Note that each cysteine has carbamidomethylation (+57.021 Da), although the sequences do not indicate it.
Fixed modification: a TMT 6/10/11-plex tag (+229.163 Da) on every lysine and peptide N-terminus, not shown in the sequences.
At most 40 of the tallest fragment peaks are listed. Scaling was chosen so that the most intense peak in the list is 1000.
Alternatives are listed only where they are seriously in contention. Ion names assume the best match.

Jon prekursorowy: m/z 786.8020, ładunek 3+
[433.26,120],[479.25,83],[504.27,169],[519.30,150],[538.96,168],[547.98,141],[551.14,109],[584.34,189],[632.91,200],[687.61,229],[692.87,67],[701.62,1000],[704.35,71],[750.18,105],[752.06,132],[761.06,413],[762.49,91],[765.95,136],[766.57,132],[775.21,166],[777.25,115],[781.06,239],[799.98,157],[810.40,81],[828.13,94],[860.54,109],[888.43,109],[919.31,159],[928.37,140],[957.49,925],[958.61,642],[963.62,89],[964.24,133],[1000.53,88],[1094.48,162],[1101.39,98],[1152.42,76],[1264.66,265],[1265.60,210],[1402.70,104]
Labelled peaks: 433.26 = y2 | 479.25 = y8 2+ or y12 3+ | 504.27 = y3 | 519.30 = b7 2+ | 538.96 = y9-H2O 2+ | 547.98 = y9 2+ | 584.34 = b3 | 632.91 = b9 2+ | 701.62 = b10 2+ | 704.35 = y5 | 750.18 = b11 2+ | 765.95 = y13-H2O 2+ | 775.21 = y13 2+ | 781.06 = p-H2O 3+ | 810.40 = b5 | 828.13 = b13 2+ | 860.54 = y7 | 888.43 = y15 2+ | 928.37 = b15 2+ | 957.49 = y8 | 958.61 = y8 isotope | 963.62 = b16 2+ | 1094.48 = y9 | 1264.66 = b9 | 1265.60 = b9 isotope
Peptide candidates: {"LQLPENLNIHPVGSLAGK": "99%"}
Modified residues: only the fixed ones
Chemical formula: C101[13C]8H182N26[15N]2O29
Precursor error: +0.2 ppm
Share of listed intensity explained: 73%
Bond coverage: 9 of 17
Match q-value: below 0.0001
Protein: Ankyrin repeat and SOCS box protein 6 (Asb6, Q91ZU1)
Position in protein: 338-355

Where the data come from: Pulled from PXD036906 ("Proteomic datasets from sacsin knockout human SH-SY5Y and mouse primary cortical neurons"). Species: Mus musculus. Proteolysis: trypsin. Which fragmentation method? CID. Fragment tolerance: 0.5 m/z.